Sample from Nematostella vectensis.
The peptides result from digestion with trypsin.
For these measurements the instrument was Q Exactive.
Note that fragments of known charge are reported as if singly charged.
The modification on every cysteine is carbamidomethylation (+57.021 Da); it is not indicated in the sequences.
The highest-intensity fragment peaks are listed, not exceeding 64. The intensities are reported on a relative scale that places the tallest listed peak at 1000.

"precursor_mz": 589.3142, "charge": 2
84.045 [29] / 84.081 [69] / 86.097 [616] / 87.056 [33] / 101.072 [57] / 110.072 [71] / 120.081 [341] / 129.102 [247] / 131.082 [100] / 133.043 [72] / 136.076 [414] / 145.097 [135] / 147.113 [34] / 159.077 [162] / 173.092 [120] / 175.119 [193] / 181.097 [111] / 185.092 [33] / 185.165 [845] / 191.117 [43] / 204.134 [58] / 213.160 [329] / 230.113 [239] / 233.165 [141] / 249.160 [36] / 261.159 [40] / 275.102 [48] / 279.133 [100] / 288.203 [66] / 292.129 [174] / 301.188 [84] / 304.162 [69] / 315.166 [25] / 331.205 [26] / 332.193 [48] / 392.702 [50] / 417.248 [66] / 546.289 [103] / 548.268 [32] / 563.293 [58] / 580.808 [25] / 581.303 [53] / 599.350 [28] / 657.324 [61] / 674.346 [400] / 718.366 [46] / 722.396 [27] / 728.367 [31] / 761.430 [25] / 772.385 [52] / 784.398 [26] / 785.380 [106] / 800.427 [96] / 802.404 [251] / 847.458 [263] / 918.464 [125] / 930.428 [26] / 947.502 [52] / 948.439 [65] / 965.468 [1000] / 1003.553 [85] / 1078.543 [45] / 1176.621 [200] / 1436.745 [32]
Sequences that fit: {"VIYQQEIER": "99%"}
Chemical formula: C52H84N14O17; Monoisotopic mass: 1176.6139 Da; Error: -0.0 ppm; Cleavages seen: 8 of 8; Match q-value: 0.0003; Stretches of unproven order: none
Peaks accounted for: E-18 immonium = 84.045, L/I immonium = 86.097, Q immonium = 101.072, Y immonium = 136.076, y1 = 175.119, a2 = 185.165, b2 = 213.160, int YQ = 292.129, y2 = 304.162, y6-18(2+) = 392.702, y3 = 417.248, y4 = 546.289, parent-17(2+) = 580.808, y5-17 = 657.324, y5 = 674.346, y6-18 = 784.398, y6-17 = 785.380, y6 = 802.404, y7-17 = 948.439, y7 = 965.468, y8 = 1078.543